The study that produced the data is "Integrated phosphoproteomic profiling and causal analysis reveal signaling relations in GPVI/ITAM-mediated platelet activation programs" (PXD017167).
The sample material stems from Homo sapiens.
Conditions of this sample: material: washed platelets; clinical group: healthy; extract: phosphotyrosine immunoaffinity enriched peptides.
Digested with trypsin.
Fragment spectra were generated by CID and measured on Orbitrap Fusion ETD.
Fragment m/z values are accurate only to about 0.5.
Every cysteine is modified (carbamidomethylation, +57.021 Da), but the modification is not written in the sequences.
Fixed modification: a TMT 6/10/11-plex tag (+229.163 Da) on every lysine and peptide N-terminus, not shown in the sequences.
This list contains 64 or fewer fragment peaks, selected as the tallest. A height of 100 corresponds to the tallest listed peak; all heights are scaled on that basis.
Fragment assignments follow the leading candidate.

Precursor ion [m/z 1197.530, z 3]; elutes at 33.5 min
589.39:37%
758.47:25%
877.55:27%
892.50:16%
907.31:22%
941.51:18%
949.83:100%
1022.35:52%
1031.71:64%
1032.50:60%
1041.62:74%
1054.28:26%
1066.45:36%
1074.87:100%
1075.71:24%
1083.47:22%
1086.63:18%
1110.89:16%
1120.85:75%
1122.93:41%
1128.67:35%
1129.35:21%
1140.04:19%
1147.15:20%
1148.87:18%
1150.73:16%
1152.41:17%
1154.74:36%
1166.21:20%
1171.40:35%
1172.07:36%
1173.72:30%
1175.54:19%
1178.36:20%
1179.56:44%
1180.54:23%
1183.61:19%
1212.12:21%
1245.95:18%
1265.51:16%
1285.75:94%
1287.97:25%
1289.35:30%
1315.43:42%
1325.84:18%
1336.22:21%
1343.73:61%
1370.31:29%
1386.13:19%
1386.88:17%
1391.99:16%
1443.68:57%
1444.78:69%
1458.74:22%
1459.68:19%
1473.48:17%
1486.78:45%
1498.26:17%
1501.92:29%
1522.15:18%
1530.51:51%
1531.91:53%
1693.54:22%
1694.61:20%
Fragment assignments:
m/z 589.39: y7
m/z 907.31: y11
m/z 1693.54: y19
m/z 1074.87: y23++
m/z 1486.78: y31++
m/z 1443.68: b13
m/z 892.50: b16++ +SPR
m/z 949.83: b17++ +N
m/z 1041.62: b19++ +PS
m/z 1120.85: b21++ +SA
m/z 1148.87: b22++ +G
m/z 1285.75: b24++ +SW
m/z 1386.13: b26++ +NS
m/z 1501.92: b29++ +GSS
m/z 1140.04: b22-H2O++
m/z 1183.61: b23-H2O++
m/z 1694.61: y19 M+1
Match: GGSTSYGTGSETESPRNPSSAGSWNSGSSGPGSTGN, 90%
Formula: C141[13C]4H221N44[15N]O62; Matched intensity: 36%; Backbone bonds with an ion: 11 of 35; Protein match: Fibrinogen alpha chain (FGA, P02671); Protein positions: 272-307; Precursor neutral mass: 3589.568 Da